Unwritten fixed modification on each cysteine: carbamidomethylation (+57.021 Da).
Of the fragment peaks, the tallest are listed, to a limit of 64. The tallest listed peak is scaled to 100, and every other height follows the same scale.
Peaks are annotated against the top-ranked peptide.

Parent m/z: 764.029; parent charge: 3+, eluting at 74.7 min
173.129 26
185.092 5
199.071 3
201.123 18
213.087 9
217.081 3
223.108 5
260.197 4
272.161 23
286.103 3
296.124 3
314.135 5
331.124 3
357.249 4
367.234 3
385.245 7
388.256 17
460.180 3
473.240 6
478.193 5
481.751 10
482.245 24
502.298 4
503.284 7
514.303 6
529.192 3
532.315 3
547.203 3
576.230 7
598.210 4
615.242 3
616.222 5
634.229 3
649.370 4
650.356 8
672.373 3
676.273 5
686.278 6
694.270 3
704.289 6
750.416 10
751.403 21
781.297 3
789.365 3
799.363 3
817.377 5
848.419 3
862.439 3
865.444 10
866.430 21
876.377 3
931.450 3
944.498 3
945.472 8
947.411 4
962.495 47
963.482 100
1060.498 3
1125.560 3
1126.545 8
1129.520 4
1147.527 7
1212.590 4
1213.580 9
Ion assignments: 260.197 (y2 +LK) | 388.256 (y4 +GA) | 502.298 (y5 +N) | 649.370 (y6 +F) | 750.416 (y7 +T) | 865.444 (y8 +D) | 962.495 (y9 +P) | 481.751 (y9++) | 1125.560 (y10 +Y) | 1212.590 (y11 +S) | 201.123 (b2 +TV) | 272.161 (b3 +A) | 385.245 (b4 +L) | 532.315 (b5 +F) | 862.439 (b9) | 848.419 (y8-NH3) | 945.472 (y9-NH3) | 473.240 (y9-NH3++) | 367.234 (b4-H2O) | 514.303 (b5-H2O) | 672.373 (b7-H2O) | 931.450 (b10-H2O) | 1060.498 (b11-H2O) | 1147.527 (b12-H2O) | 173.129 (a2) | 357.249 (a4) | 185.092 (internal-PD-CO) | 199.071 (internal-SE-H2O) | 213.087 (internal-PD) | 217.081 (internal-SE) | 296.124 (internal-PDT-H2O) | 314.135 (internal-PDT) | 331.124 (internal-GTGD) | 478.193 (internal-DTFN)
ID: TVALFGTGDSESYPDTFNGALK
Posterior probability: 90%
Competing matches: none
PTMs: none; Chemical formula: C102H152N24O36; Explained intensity: 50%; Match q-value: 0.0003; From protein: Flavodoxin (PBR_2474, D8DZB4); Residues: 79-100; Taxon: Segatella baroniae; Neutral mass: 2289.065 Da; Order not fixed by the main ion series: T1-V2, G6-D9, S10-E11, G19-A20, L21-K22

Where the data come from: Taxon: Segatella baroniae B14. Sample details: strain: B14; material: cells; medium: M2-B. The peptides come from proteins digested with trypsin. The mass spectrometer used was Q Exactive HF, with HCD as the fragmentation method.